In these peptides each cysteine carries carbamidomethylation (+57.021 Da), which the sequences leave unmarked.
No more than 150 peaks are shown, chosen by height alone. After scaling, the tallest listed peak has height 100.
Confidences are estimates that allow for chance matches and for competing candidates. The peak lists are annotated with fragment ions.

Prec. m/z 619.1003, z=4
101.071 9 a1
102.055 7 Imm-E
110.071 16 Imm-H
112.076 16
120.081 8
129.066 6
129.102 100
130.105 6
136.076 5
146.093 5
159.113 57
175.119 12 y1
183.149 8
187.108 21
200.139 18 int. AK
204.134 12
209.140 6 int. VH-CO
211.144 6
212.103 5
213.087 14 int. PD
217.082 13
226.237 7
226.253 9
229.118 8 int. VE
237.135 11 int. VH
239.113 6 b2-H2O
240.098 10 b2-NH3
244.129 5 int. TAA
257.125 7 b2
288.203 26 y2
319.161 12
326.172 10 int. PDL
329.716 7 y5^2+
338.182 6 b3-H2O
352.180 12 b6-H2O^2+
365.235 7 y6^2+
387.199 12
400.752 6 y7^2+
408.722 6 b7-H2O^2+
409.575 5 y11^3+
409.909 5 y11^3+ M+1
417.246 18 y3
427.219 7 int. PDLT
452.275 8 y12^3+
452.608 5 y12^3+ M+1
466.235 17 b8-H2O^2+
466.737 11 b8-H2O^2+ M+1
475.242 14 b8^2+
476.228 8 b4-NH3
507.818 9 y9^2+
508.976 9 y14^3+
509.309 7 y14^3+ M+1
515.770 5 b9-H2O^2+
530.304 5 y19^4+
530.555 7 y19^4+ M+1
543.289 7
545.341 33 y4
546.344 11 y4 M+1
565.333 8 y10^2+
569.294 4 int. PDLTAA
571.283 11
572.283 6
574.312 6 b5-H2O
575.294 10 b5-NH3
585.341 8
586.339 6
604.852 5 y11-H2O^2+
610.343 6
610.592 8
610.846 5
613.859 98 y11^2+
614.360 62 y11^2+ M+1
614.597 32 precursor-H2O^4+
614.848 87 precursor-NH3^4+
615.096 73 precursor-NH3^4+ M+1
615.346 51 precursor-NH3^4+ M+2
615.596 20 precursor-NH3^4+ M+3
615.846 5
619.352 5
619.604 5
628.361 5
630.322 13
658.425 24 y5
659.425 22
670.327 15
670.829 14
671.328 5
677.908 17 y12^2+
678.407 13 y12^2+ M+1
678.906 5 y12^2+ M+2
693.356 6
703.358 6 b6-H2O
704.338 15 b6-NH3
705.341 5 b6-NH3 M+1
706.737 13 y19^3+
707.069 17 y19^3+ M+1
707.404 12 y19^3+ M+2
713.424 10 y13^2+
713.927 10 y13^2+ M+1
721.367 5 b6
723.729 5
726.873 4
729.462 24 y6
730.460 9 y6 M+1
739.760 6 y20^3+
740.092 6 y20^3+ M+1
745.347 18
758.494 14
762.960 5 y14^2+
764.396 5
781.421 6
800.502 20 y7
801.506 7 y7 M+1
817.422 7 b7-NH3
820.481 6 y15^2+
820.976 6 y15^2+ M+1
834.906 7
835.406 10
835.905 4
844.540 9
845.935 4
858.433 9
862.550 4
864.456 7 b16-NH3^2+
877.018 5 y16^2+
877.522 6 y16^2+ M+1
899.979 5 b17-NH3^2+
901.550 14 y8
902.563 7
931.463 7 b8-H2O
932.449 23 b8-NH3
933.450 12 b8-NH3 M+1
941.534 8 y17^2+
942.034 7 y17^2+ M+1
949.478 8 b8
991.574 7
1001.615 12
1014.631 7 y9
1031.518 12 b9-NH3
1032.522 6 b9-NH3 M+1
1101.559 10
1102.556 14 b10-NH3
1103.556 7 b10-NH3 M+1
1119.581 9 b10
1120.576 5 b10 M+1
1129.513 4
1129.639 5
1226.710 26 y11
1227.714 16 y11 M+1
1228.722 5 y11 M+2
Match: QQVHVELDVAKPDLTAALKEIR
Reliability: almost certain, 99%
Share of listed intensity explained: 68%
Bonds covered: 19 of 21
Protein's organism: Homo sapiens
Precursor neutral mass: 2472.372 Da
Residues whose order the peaks leave open: H4-V5

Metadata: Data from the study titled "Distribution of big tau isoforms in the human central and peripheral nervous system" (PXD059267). The sample is from Homo sapiens. Recorded for this sample: material: spinal cord. Proteins were digested with trypsin. MS2 spectra: HCD, acquired on Orbitrap Exploris 480.